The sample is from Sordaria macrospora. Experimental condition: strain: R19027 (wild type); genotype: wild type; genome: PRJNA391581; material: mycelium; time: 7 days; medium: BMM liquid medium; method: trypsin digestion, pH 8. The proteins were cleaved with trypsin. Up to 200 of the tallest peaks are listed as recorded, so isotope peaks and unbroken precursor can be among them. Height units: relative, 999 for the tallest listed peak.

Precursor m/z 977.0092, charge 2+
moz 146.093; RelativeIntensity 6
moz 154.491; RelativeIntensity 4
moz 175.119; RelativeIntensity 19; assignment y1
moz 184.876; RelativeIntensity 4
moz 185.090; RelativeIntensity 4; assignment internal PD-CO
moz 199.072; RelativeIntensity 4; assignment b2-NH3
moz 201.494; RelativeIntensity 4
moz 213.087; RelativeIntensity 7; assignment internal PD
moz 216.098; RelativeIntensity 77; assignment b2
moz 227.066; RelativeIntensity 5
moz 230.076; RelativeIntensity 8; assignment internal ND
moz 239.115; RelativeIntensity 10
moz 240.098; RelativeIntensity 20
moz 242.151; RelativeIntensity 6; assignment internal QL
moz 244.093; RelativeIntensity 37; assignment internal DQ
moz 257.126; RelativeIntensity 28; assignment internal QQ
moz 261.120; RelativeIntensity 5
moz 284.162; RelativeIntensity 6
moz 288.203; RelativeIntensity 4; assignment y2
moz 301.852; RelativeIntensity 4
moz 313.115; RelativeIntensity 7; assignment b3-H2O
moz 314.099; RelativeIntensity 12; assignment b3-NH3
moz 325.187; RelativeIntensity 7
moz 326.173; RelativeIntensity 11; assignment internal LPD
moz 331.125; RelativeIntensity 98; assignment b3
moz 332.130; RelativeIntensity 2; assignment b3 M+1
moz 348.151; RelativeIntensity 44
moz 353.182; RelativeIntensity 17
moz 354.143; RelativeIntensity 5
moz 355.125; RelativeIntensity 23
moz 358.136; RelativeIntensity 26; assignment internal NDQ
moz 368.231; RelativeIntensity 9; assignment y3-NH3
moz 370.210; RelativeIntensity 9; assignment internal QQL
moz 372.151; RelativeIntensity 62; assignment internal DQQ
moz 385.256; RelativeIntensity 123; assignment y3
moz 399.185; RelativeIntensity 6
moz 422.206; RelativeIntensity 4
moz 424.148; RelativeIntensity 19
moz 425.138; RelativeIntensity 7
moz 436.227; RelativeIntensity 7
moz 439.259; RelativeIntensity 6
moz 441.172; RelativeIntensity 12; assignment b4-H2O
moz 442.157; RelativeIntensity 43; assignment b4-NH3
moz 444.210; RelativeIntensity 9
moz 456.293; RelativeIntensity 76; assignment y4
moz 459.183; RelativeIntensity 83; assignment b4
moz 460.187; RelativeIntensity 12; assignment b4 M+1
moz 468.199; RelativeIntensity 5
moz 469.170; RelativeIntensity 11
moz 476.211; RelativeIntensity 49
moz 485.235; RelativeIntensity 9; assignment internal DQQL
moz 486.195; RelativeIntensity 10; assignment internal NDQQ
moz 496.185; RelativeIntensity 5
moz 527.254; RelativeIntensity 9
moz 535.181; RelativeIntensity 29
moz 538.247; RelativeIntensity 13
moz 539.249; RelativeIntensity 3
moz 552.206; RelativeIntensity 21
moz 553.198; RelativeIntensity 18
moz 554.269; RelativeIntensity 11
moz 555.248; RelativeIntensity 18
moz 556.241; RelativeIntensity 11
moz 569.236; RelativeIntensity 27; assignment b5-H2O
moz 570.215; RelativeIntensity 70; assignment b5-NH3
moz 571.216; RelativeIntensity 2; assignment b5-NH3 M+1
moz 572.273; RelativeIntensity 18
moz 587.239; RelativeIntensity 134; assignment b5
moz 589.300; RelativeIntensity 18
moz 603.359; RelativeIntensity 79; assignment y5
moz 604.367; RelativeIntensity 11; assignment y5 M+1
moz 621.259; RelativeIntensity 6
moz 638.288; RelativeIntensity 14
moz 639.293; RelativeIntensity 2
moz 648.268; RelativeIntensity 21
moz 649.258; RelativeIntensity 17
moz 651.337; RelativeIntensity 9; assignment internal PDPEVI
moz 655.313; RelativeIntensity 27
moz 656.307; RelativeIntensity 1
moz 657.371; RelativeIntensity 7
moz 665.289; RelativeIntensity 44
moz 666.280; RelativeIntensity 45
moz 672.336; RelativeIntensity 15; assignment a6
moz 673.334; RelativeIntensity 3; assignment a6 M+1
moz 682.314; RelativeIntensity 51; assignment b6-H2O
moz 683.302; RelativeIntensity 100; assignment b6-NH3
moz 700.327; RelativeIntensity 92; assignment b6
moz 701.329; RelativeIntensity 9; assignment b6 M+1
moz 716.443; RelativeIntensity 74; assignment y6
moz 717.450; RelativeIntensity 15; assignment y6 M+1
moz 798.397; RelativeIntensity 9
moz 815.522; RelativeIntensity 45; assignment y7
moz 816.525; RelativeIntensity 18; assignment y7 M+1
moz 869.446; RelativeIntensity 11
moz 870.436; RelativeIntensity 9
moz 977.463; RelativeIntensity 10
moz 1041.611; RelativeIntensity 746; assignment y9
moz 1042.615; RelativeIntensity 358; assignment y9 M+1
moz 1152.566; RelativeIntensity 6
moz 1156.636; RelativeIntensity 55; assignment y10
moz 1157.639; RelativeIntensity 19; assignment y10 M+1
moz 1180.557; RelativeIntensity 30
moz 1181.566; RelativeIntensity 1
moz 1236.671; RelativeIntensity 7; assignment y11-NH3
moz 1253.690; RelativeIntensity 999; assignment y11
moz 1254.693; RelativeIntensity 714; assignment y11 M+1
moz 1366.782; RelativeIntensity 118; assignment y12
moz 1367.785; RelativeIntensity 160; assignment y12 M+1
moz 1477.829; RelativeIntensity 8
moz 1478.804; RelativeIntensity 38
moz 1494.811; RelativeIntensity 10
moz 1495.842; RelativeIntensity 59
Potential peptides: {"TNDQQLPDPEVIFAPLR": 0.99}
Mods: none; Formula: C87H137N23O28; Precursor mass error: +1.8 ppm; Intensity explained: 85%; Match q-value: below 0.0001; Source protein: SEC7 domain-containing protein (SMACR_09048, A0A8S8ZE57); Residues: 37-53; Taxon: Sordaria macrospora; Neutral mass: 1952.004 Da; Order taken from the database: T1-N2, P9-E10